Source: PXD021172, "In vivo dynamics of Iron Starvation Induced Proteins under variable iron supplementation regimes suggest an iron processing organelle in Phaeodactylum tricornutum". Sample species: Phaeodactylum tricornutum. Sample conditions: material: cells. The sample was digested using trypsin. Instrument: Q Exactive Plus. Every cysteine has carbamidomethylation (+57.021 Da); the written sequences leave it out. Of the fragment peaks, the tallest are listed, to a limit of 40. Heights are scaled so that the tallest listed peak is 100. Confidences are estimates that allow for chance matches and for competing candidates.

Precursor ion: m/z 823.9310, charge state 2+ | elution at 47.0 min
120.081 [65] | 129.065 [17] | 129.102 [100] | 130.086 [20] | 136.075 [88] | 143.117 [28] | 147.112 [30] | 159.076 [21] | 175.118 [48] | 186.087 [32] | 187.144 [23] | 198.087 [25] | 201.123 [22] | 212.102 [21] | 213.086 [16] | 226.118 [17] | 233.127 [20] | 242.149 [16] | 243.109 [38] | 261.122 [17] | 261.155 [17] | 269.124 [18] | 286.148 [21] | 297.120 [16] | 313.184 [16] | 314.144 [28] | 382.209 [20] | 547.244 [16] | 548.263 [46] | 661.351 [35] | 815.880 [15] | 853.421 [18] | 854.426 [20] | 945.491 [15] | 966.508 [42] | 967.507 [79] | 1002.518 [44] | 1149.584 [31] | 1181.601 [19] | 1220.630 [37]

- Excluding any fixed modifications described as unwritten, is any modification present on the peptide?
  No modifications to list.

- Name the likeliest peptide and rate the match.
  GQGAIAFGGGAVLGTENK 0.99

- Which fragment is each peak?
  immonium F = 120.08 | y1-H2O = 129.10 | y1-NH3 = 130.09 | y1 = 147.11 | b2 = 186.09 | GAI internal = 242.15 | b3 = 243.11 | y2 = 261.16 | a4 = 286.15 | b4-NH3 = 297.12 | GAIA internal = 313.18 | b4 = 314.14 | y5 = 548.26 | y6 = 661.35 | y10 = 945.49 | y11 = 1002.52 | y12 = 1149.58 | y13 = 1220.63

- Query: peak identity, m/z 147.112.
  m/z 147.112 is assigned as y1, that is, the last residue (K), charge 1+.

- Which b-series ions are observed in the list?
  b2, b3 and b4.